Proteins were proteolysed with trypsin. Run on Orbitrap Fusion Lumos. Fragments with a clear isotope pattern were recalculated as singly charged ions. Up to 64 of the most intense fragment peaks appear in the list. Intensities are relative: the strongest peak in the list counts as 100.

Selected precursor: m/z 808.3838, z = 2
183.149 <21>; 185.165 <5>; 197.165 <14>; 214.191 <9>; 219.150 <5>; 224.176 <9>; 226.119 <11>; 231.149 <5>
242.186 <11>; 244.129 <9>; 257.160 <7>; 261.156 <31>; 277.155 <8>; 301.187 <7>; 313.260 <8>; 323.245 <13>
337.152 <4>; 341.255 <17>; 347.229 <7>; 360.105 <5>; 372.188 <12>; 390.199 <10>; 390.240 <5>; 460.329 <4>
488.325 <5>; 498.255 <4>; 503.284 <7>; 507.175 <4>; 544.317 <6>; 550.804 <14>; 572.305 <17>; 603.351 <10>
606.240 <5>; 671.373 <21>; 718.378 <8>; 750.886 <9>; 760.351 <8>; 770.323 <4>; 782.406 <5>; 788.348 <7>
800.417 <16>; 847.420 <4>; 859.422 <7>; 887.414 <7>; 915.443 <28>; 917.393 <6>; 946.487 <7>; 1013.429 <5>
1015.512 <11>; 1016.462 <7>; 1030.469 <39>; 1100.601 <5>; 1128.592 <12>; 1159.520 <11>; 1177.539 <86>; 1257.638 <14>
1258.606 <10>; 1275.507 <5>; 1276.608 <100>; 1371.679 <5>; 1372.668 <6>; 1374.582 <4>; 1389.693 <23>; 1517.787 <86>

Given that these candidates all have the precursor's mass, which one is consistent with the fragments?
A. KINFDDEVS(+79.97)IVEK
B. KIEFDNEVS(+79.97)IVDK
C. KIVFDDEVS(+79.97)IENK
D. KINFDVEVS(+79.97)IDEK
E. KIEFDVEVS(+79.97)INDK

The answer is KIVFDDEVS(+79.97)IENK, option C. Matched b and y ions per candidate: 2 for A, 2 for B, 13 for C, 3 for D and 2 for E.

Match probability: 0.99
Peak annotations:
y2 261.156
y3 390.199
y4 503.284
y8 1013.429
y10 1275.507
y11 1374.582
b2 242.186
b3 341.255
b4 488.325
b5 603.351
b6 718.378
b7 847.420
b8 946.487
y2-NH3 244.129
y3-H2O 372.188
y5-H3PO4 572.305
y6-H3PO4 671.373
y7-H3PO4 800.417
y8-H3PO4 915.443
y9-H3PO4 1030.469
y10-H3PO4 1177.539
y11-H3PO4 1276.608
y12-H3PO4 1389.693
b2-H2O 224.176
b3-H2O 323.245
b9-H3PO4 1015.512
b10-H3PO4 1128.592
b11-H3PO4 1257.638
b12-H3PO4 1371.679
a2 214.191
a3 313.260
a4 460.329
int. DDE 360.105
int. FDDE 507.175